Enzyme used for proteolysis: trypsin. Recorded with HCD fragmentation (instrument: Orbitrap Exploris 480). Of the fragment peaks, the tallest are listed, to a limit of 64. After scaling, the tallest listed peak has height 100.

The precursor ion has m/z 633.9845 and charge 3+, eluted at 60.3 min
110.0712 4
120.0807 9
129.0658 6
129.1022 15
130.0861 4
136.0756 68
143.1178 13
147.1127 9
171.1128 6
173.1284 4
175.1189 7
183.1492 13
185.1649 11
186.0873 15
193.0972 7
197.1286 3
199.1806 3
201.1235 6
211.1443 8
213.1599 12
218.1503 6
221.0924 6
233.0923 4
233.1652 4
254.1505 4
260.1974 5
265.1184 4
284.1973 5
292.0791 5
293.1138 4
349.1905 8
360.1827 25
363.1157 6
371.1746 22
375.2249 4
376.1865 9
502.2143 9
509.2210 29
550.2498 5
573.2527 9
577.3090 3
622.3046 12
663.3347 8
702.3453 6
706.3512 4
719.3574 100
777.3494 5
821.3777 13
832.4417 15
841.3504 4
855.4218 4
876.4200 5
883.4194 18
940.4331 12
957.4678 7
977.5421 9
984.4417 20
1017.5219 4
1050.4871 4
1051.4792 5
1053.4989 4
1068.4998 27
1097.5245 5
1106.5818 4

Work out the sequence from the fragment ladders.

The neutral mass calculated from the precursor m/z 633.9845 and charge 3+ is 1898.932 Da.

From a start of water plus a proton (19.018), the y ions read from the C-terminal end:
y1 147.1127: +128.0949 = K
y2 218.1503: +71.0376 = A
y3 349.1905: +131.0402 = M
y4 509.2210: +160.0305 = C(+57.02)
y5 622.3046: +113.0836 = L/I
y6 719.3574: +97.0528 = P
y7 832.4417: +113.0843 = L/I
y9 1017.5219: +185.0802 = a gap (could be A + N, or G + Q, in either order)
End of the y ladder to MH+: 882.42 = a stretch that the mass alone does not identify

With a proton (1.007) as the starting point, the b ladder from the N-terminus reads:
b ion 550.2498: +549.2425 = a stretch that the mass alone does not identify
b ion 663.3347: +113.0849 = L/I
b ion 883.4194: +220.0847 = a gap (could be G + Y, in either order)
b ion 940.4331: +57.0137 = G
b ion 1068.4998: +128.0667 = Q

Combined: <549.2425>L<220.0847>GQLPLC(cam)MAK. These steps give only the mass of each gap. L is written for L/I.

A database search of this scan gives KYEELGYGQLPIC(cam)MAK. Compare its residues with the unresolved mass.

KYEE accounts for the 549.2425 gap (calc. 549.243).
GY accounts for the 220.0847 gap (calc. 220.085).
The whole peptide comes to 1898.927 Da, against 1898.932 measured.

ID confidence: very high
Marked peaks:
ion	m/z
y1-H2O	129.1022
y1-NH3	130.0861
Imm-Y	136.0756
int. LG-CO	143.1178
y1	147.1127
int. LG	171.1128
int. LP-CO	183.1492
int. GQ	186.0873
int. GY-CO	193.0972
y2-NH3	201.1235
int. LP	211.1443
y2	218.1503
int. GY	221.0924
int. YE-CO	265.1184
int. C(cam)M	292.0791
int. YE	293.1138
y3	349.1905
y6^2	360.1827
int. C(cam)MA	363.1157
int. PIC(cam)	371.1746
int. PIC(cam)M	502.2143
y4	509.2210
b4	550.2498
int. PIC(cam)MA	573.2527
y5	622.3046
b5	663.3347
b6-H2O	702.3453
y6	719.3574
y7	832.4417
a7	855.4218
b7	883.4194
b8	940.4331
y9	1017.5219
b9-H2O	1050.4871
b9-NH3	1051.4792
b9	1068.4998